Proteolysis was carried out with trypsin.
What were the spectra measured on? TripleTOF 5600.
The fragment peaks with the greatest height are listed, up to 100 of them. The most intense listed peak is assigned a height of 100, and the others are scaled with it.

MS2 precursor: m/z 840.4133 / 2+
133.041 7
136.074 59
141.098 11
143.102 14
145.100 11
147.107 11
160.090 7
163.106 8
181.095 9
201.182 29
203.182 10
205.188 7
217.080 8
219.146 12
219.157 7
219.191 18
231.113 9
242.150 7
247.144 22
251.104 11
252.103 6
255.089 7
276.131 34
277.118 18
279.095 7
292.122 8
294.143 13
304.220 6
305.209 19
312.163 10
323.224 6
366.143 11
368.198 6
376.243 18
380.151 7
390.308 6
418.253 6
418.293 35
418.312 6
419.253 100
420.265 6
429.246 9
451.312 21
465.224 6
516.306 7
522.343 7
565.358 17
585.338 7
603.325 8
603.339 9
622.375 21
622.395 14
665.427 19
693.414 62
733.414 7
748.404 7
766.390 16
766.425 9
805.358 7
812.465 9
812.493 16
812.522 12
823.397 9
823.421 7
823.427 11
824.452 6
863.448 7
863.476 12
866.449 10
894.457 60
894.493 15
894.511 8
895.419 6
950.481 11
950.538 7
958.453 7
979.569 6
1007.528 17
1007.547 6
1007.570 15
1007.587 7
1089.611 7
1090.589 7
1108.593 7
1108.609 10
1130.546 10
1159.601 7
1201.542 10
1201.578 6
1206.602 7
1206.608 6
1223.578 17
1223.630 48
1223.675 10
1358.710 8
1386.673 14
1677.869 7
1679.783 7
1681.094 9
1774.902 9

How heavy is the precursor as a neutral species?
1678.812 Da [(m/z − 1.00728) × 2].

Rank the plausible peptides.
1. [iTRAQ8plex]-NPSYGALTDYQF | 0.99

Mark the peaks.
imm. Y at 136.074 | int(GAL) at 242.150 | y(2)-H2O at 276.131 | y(2)-NH3 at 277.118 | y(2) at 294.143 | intact tag at 305.209 | b(1) at 419.253 | b(2) at 516.306 | b(3)-H2O at 585.338 | b(3) at 603.339 | b(4)-H2O at 748.404 | b(4) at 766.390 | b(5) at 823.427 | b(6) at 894.457 | b(7) at 1007.547 | b(8)-H2O at 1090.589 | b(8) at 1108.593 | b(9)-NH3 at 1206.602 | b(9) at 1223.630 | b(10) at 1386.673

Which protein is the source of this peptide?
Methylenetetrahydrofolate reductase (Ahy_A01g003736, A0A445ETR1), residues 361 to 372.

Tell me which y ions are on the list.
y2.